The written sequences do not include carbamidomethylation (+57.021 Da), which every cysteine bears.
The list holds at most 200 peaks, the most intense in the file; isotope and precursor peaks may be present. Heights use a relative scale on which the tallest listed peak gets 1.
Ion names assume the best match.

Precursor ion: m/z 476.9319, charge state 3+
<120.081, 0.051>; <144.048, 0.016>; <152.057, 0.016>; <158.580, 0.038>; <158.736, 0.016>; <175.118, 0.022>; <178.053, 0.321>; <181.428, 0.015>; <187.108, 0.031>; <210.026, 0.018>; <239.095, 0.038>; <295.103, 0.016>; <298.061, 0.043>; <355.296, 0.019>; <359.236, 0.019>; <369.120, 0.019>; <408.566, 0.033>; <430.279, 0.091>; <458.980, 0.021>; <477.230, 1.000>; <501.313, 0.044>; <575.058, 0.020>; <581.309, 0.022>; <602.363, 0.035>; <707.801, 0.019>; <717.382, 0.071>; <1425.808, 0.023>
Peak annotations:
y1+ 175.118
y3+ 359.236
y4+ 430.279
y5+ 501.313
b7-H2O+ 581.309
y6+ 602.363
y7+ 717.382
Candidate: LATGANALDTAAAIR
Assignment confidence: 0.90
PTMs: none
Theoretical neutral mass: 1427.7732 Da
Error: +0.4 ppm
Cleavages seen: 6 of 14
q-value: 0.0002
Protein match: Multidrug efflux pump subunit AcrB (acrB, P31224)
Position in protein: 293-307
Precursor neutral mass: 1427.774 Da
Stretches of unproven order: L1-L8, A13-I14

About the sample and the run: Organism(s): Escherichia coli. Minicells purified and lysed; anti-GFP pull-down of MS2-GFP-bound mRNA-protein complexes; on-bead trypsin digestion, C18 stage tips; nano-UPLC (Easy-nLC1000) 240-min gradient on Q Exactive Plus, HCD; MaxQuant/Perseus analysis. Sample conditions: strain: chi1488 (minicell-producing); material: minicells (cell poles); extract: anti-GFP pull-down of MS2-GFP-bound RNA, on-bead tryptic digest. The digestion used trypsin. The measurements were made on Q Exactive Plus. Fragment m/z values are singly charged equivalents where a charge could be assigned, and as recorded otherwise.